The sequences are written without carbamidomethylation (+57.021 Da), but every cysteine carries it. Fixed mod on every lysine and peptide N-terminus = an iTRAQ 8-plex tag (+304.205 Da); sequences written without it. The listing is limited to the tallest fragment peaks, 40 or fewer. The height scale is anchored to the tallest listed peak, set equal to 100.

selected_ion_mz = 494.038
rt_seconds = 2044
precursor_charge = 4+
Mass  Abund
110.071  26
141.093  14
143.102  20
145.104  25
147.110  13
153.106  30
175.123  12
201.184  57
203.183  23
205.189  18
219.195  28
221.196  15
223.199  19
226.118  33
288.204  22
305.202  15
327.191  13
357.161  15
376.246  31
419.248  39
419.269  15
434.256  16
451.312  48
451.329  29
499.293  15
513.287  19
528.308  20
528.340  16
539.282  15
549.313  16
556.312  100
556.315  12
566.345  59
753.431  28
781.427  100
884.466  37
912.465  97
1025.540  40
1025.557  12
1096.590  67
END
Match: NHPQMIAVLVDK, 99%
PTMs: only the fixed ones
Matched intensity: 49%
Bond coverage: 9 of 11
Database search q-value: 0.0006
Protein: MIF4G domain-containing protein (NCBP1, A0ABI7WSG4)
Protein positions: 617-628
Precursor neutral mass: 1972.123 Da
Ions assigned: {"imm. H": 110.071, "internal PQ": 226.118, "b3^2+": 327.191, "internal PQM": 357.161, "b1": 419.248, "y1": 451.312, "b6^2+": 513.287, "b2-17": 539.282, "y2-17": 549.313, "b2": 556.315, "y2": 566.345, "a4": 753.431, "b4": 781.427, "b5": 912.465, "b6": 1025.557, "b7": 1096.590}

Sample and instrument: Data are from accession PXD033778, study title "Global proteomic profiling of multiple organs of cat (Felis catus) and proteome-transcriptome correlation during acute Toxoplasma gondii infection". The material is from Felis catus. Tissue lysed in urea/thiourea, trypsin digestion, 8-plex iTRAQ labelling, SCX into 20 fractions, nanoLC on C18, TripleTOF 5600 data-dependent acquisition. The sample: time: 7 days post-infection. enzyme=trypsin. The instrument used was TripleTOF 5600.